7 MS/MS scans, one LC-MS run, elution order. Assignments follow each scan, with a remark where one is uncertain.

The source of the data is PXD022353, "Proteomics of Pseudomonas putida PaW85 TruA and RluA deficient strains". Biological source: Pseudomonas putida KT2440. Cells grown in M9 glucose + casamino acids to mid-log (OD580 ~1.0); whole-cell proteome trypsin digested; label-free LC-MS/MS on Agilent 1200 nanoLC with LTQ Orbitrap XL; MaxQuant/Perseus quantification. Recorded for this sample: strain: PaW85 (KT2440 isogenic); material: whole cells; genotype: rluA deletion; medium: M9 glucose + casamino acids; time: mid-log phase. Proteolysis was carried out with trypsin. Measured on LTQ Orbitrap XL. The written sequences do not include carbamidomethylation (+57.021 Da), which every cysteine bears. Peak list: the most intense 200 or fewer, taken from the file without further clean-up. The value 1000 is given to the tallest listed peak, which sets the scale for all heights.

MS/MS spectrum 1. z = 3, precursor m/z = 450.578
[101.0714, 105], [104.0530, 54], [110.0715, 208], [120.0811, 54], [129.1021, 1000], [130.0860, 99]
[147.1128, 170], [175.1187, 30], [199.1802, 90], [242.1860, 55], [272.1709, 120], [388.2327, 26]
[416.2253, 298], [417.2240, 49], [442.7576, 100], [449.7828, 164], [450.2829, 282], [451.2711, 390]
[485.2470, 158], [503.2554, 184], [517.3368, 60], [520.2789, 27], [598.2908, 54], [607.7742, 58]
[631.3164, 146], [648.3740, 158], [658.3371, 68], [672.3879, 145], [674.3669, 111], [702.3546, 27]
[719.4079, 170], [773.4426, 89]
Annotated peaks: y1 +K = 147.11, y4 +ELK = 517.34, y5 +M = 648.37, y6 +A = 719.41, b4 = 416.23, b5 +S = 503.26, b6 +Q = 631.32, b7 +A = 702.35, y1-H2O = 129.10, y1-NH3 = 130.09, b5-H2O = 485.25, a4 = 388.23, imm. Q = 101.07, imm. M = 104.05
Best hit: RTSASQAMELKK, 99%
Molecular formula: C55H100N18O19S; Share of listed intensity explained: 56%; Observed mass: 1348.712 Da

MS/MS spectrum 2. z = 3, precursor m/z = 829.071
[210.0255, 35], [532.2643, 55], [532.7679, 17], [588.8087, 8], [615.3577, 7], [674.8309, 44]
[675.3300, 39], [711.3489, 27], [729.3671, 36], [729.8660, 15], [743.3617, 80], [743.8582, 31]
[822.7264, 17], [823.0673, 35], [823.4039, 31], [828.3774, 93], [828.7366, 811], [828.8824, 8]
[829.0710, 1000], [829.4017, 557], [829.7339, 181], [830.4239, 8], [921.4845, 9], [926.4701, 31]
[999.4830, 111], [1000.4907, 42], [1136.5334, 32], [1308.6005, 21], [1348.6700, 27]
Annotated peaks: y6 = 615.36, y10 = 999.48, y11 +H = 1136.53, y13 +GD = 1308.60, y14²⁺ +I = 711.35, b10 = 926.47, b11²⁺ +H = 532.26, b12²⁺ +I = 588.81, b14 +GD = 1348.67, b14²⁺ = 674.83, b15²⁺ +H = 743.36, prec-H2O³⁺ = 822.73, prec-NH3³⁺ = 823.07, prec³⁺ = 828.74, b11²⁺+i = 532.77, b14²⁺+i = 675.33, b15²⁺+i = 743.86, prec-NH3³⁺+i = 823.40, prec³⁺+i = 829.07, prec³⁺+2i = 829.40, prec³⁺+3i = 829.73, y10+i = 1000.49
Best hit: RGEVDAGAAVHIGDHPGDDIAGAQR with an M+1 precursor, 90%
Molecular formula: C102H162N36O37; Share of listed intensity explained: 94%; Observed mass: 2484.191 Da (M+1 peak)

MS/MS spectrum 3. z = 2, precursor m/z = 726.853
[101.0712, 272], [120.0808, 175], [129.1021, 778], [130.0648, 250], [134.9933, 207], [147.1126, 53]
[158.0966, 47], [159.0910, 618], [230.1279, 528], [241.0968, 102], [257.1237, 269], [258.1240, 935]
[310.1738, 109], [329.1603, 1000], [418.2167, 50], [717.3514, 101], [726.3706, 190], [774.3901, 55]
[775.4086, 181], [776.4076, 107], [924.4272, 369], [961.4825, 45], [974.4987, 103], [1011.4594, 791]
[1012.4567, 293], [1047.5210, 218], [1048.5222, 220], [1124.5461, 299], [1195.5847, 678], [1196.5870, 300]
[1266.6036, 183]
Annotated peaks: y1 +K = 147.11, y2 +Y = 310.17, y8 = 924.43, y9 +S = 1011.46, y10 +L = 1124.55, y11 +A = 1195.58, y12 +A = 1266.60, b2 +WA = 258.12, b3 +A = 329.16, y1-H2O = 129.10, a2 = 230.13, imm. W = 159.09, y9+i = 1012.46, y11+i = 1196.59
Best hit: WAALSGEAEDIYK, 99%
Molecular formula: C66H97N15O22; Share of listed intensity explained: 73%; Observed mass: 1451.691 Da

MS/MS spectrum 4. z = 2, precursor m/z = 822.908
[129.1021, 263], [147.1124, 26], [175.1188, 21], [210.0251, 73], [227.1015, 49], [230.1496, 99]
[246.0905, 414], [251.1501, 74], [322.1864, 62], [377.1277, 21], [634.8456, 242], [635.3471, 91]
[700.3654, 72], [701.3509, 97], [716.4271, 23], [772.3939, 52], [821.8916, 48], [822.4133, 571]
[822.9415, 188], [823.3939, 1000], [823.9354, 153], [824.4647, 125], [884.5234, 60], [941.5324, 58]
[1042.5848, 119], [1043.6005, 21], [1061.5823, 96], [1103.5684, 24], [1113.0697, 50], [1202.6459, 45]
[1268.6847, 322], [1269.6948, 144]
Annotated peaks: y1 +K = 147.11, y7 = 716.43, y9 +PA = 884.52, y10 +G = 941.53, y11 +T = 1042.58, y13 +PE = 1268.68, y13²⁺ = 634.85, y14²⁺ +M = 700.37, b2 +MN = 246.09, b3 +M = 377.13, y1-H2O = 129.10, int PE = 227.10, y13²⁺+i = 635.35, y13+i = 1269.69
Best hit: MNMPETGPAGIASQLK, 90%
Molecular formula: C69H117N19O23S2; Share of listed intensity explained: 40%; Observed mass: 1643.801 Da

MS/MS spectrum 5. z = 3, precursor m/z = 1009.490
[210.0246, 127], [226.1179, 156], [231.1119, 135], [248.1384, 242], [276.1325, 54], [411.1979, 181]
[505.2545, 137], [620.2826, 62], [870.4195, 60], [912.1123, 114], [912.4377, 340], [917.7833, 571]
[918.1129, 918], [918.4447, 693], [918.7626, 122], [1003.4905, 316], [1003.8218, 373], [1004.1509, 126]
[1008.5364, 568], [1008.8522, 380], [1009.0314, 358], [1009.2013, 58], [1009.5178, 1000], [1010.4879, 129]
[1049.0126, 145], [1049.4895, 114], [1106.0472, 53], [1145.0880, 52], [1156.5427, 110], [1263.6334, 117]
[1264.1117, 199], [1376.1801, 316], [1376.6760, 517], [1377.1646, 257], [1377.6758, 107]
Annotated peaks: y4 = 505.25, y5 +D = 620.28, y7 +HI = 870.42, y10 +NAT = 1156.54, y19²⁺ = 1049.01, y23²⁺ = 1263.63, y25²⁺ +PQ = 1376.18, y25³⁺ = 917.78, b2 +QF = 276.13, b8-H2O = 912.44, a2 = 248.14, prec-H2O³⁺ = 1003.49, int PQ = 226.12, int PQGQ = 411.20, y25³⁺+i = 918.11, y25³⁺+2i = 918.44, prec-H2O³⁺+i = 1003.82, prec-H2O³⁺+2i = 1004.15, y25²⁺+i = 1376.68
Best hit: QFPQGQMLNTLQANGELNATHIDQMAR, 90%
Molecular formula: C127H204N40O42S2; Share of listed intensity explained: 59%; Observed mass: 3025.448 Da

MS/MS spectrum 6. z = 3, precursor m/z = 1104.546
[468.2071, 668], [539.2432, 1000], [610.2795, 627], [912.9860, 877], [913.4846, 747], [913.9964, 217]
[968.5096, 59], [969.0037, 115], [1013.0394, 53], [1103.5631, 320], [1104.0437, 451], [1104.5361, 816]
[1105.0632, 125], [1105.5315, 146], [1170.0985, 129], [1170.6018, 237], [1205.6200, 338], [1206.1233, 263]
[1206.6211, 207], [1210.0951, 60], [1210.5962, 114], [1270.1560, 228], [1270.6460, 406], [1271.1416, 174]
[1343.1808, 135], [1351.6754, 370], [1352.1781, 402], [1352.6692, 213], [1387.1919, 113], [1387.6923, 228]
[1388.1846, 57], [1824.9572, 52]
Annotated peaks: y17 = 1824.96, y17²⁺ = 912.99, y22²⁺ = 1170.10, y23²⁺ +A = 1205.62, y25²⁺ +YE = 1351.68, y26²⁺ +A = 1387.19, b4 = 468.21, b5 +A = 539.24, b6 +A = 610.28, y18-NH3²⁺ = 968.51, prec³⁺ = 1104.54, y17²⁺+i = 913.48, y18-NH3²⁺+i = 969.00, y22²⁺+i = 1170.60, y23²⁺+i = 1206.12, y23²⁺+2i = 1206.62, y25²⁺+i = 1352.18, y25²⁺+2i = 1352.67, y26²⁺+i = 1387.69, y26²⁺+2i = 1388.18
Best hit: [-17.0265]-QLQDAAYEASDLAQPAQDLNLKVHTSAAFGR, 60%
Observed mass: 3310.616 Da

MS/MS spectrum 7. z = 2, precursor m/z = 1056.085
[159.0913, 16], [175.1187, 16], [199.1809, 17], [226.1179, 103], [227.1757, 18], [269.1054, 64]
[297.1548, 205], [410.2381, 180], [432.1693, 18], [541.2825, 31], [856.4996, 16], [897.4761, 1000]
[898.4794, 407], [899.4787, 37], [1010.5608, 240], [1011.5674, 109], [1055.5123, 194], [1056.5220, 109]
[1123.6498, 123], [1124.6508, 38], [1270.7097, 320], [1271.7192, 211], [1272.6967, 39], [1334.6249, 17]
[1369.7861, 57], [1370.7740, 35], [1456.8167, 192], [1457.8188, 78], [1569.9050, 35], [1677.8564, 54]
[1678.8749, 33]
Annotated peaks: y1 +R = 175.12, y8 = 897.48, y9 +L = 1010.56, y10 +I = 1123.65, y11 +F = 1270.71, y12 +V = 1369.79, y13 +S = 1456.82, y14 +L = 1569.91, int IL-CO = 199.18, int IL = 227.18, y8+i = 898.48, y8+2i = 899.48, y9+i = 1011.57, y10+i = 1124.65, y11+i = 1271.72, y13+i = 1457.82
Best hit: LMPEALSVFILPPSQEALR, 65%; or LMPQALSVFILPPSQEALR with an M+1 precursor, 25%
Observed mass: 2110.155 Da